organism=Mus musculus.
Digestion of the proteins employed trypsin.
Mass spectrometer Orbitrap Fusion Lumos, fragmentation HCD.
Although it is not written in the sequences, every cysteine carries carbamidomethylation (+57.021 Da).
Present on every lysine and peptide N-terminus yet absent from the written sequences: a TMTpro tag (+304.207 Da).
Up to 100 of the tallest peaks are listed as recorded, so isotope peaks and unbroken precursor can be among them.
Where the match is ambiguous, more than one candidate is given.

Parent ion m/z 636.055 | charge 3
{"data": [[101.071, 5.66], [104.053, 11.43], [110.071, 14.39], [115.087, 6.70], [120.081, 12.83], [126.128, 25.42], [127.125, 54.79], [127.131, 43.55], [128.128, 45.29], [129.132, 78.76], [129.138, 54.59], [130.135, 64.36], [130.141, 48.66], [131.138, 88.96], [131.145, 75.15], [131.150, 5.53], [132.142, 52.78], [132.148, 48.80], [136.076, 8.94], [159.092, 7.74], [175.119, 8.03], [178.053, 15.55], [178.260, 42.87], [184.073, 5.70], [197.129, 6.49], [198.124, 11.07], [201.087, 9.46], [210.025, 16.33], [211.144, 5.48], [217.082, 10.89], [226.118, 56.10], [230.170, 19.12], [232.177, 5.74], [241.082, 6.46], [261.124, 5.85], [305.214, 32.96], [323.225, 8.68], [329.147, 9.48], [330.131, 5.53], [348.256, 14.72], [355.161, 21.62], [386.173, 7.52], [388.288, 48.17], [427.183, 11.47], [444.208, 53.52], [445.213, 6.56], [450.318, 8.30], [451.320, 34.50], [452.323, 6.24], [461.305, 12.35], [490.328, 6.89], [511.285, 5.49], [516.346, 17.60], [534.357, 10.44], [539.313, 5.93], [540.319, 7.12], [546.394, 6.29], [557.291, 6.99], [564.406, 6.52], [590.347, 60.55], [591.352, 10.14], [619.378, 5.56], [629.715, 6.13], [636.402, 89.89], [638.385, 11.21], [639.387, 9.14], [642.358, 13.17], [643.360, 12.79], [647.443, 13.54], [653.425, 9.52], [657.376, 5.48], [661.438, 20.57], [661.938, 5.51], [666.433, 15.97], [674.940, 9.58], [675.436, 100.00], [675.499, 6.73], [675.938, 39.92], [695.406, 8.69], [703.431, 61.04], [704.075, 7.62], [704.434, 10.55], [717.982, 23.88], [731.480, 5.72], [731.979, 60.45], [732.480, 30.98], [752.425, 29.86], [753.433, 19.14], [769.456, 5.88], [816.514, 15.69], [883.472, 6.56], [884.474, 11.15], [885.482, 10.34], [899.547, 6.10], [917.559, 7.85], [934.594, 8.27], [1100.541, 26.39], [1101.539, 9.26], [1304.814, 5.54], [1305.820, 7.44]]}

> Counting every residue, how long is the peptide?
It contains 12 residues.

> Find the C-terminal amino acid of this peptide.
A (alanine).

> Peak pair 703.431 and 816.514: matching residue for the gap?
A difference of 113.083 is observed; it matches leucine or isoleucine (L/I), residue mass 113.084.

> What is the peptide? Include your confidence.
GVEILTKLPQEA
Match probability: 99%
Lower-ranked matches: none in contention

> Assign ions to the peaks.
{"101.071": "imm(Q)", "126.128": "reporter", "127.125": "reporter", "127.131": "reporter", "128.128": "reporter", "129.132": "reporter", "129.138": "reporter", "130.135": "reporter", "130.141": "reporter", "131.138": "reporter", "131.145": "reporter", "131.150": "reporter", "132.142": "reporter", "132.148": "reporter", "201.087": "y2-H2O", "305.214": "cleaved tag", "329.147": "y3-H2O", "330.131": "y3-NH3", "355.161": "internal PQE", "427.183": "y4-NH3", "444.208": "y4", "445.213": "y4 iso1", "461.305": "b2", "557.291": "y5", "590.347": "b3", "591.352": "b3 iso1", "647.443": "internal LTK", "666.433": "b7-H2O++", "675.436": "b7++", "675.938": "b7++ iso1", "703.431": "b4", "704.434": "b4 iso1", "731.979": "b8++", "732.480": "b8++ iso1", "816.514": "b5", "899.547": "b6-H2O", "917.559": "b6"}

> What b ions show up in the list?
b2, b3, b4, b5, b6, b7 and b8.